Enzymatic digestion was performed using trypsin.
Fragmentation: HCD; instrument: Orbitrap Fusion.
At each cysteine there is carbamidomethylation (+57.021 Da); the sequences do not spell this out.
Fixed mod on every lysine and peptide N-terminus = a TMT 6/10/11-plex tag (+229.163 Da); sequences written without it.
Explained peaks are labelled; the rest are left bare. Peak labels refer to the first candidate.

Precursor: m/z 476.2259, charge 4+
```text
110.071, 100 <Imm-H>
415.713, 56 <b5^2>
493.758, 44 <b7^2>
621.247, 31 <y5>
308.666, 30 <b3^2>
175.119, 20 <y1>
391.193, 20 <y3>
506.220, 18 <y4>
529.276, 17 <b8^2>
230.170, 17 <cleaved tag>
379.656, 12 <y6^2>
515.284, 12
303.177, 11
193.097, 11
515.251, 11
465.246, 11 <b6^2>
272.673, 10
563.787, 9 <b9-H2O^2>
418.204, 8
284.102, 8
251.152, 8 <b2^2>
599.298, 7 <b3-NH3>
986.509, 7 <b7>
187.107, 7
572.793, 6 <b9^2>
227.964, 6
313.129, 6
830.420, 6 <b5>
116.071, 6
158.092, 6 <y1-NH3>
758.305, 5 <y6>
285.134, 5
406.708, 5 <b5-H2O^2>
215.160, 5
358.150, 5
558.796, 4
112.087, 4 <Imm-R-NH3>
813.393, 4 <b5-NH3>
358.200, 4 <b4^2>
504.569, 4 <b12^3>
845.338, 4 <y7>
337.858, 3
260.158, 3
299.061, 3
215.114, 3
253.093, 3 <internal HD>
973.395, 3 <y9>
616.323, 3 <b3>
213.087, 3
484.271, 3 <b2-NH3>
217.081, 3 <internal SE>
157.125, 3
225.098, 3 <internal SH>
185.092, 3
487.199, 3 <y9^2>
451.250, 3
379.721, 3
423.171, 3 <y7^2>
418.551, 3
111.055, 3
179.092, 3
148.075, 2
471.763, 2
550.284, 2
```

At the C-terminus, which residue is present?
Arginine, symbol R.

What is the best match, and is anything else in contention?
RDDVDVGASHDDSER, probability 99%

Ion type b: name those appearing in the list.
b2, b3, b4, b5, b6, b7, b8, b9 and b12.

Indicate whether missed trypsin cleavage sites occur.
Cleavage was missed after R1, for a total of 1.

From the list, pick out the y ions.
y1, y3, y4, y5, y6, y7 and y9.

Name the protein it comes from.
Spectrin beta chain (beta-Spec, Q00963), residues 2126 to 2140 (shared; other genes: 1).